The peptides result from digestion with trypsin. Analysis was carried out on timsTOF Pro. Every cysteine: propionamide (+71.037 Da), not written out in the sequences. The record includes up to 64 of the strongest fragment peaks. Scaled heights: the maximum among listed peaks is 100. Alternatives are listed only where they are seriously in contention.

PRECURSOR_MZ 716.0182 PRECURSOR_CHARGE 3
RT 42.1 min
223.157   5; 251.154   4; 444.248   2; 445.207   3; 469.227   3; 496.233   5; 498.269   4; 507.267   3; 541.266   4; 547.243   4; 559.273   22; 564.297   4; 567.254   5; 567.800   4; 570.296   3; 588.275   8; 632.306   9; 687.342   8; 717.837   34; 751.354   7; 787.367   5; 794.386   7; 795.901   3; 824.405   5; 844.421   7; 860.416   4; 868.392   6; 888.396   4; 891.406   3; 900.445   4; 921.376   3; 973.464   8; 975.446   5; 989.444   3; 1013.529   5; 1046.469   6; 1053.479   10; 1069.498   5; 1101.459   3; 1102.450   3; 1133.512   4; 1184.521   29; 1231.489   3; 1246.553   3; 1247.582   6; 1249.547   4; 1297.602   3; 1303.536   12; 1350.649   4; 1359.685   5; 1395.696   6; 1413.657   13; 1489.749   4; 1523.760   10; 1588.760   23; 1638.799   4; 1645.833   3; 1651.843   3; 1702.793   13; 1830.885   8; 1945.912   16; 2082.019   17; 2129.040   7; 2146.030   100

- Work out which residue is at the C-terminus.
  Residue: arginine (R).

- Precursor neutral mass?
  Neutral mass = 3 × (m/z − 1.00728) = 2145.033 Da.

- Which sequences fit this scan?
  {"SLDKDPMLLSGTHVM(+15.99)EGSGR": "high"}

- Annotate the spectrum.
  precursor at 2146.030; b5 at 559.273; y18 at 1945.912; y16 at 1702.793; y15-64 at 1523.760; y6-64 at 588.275; y18^2+ at 973.464; y7-64 at 687.342; y17 at 1830.885; y7 at 751.354; y15^2+ at 794.386; y10 at 1046.469; b13 at 1395.696; y11-64 at 1069.498; y11^2+ at 567.254; b7 at 787.367; y13 at 1359.685; b9 at 1013.529; y8-64 at 824.405; b5-18 at 541.266; b8 at 900.445; y8 at 888.396; y11 at 1133.512; y16-64 at 1638.799; b9-18^2+ at 498.269; b11-18^2+ at 570.296; y9 at 989.444; b9^2+ at 507.267; b4 at 444.248

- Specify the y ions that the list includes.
  y7, y8, y9, y10, y11, y13, y15, y16, y17 and y18.

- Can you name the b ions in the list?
  b4, b5, b7, b8, b9 and b13.

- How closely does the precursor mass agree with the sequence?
  +6.2 ppm, based on a calculated m/z of 716.0138.

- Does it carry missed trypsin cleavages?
  1 skipped, after K4.